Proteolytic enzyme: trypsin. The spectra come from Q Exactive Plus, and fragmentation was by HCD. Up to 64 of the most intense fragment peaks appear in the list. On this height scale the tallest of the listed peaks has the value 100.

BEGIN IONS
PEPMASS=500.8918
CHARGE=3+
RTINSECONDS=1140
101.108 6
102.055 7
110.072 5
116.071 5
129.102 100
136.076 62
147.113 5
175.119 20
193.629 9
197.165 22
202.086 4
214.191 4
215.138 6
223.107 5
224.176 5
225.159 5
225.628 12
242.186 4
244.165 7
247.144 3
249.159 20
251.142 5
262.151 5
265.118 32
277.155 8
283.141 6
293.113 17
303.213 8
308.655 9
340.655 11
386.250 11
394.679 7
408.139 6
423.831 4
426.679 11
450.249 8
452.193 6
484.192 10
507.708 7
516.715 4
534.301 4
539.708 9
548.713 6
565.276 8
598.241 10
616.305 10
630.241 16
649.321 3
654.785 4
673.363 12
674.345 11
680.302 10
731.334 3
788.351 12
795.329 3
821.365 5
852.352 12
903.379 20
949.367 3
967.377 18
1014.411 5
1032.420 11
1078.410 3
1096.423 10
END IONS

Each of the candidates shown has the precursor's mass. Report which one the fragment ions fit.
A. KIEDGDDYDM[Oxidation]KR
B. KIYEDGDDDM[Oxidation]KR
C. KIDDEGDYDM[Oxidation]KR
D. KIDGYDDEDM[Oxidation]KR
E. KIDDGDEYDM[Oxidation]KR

Answer: B

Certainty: 99%
Fragment ions: 101.108 a1; 102.055 imm E; 136.076 imm Y; 175.119 y1; 193.629 y3-CH4SO^2; 214.191 a2; 224.176 b2-H2O; 225.159 b2-NH3; 225.628 y3^2; 242.186 b2; 249.159 int(IY-CO); 251.142 y4-CH4SO^2; 265.118 int(YE-CO); 277.155 int(IY); 283.141 y4^2; 293.113 int(YE); 303.213 y2; 308.655 y5-CH4SO^2; 340.655 y5^2; 386.250 y3-CH4SO; 394.679 y7-CH4SO^2; 408.139 int(YED); 426.679 y7^2; 450.249 y3; 452.193 y8-CH4SO^2; 484.192 y8^2; 516.715 y9-CH4SO^2; 539.708 y9-H2O^2; 548.713 y9^2; 565.276 y4; 616.305 y5-CH4SO; 630.241 y10^2; 649.321 b5; 680.302 y5; 731.334 y6-CH4SO; 788.351 y7-CH4SO; 795.329 y6; 821.365 b7; 852.352 y7; 903.379 y8-CH4SO; 949.367 y8-H2O; 967.377 y8; 1032.420 y9-CH4SO; 1078.410 y9-H2O; 1096.423 y9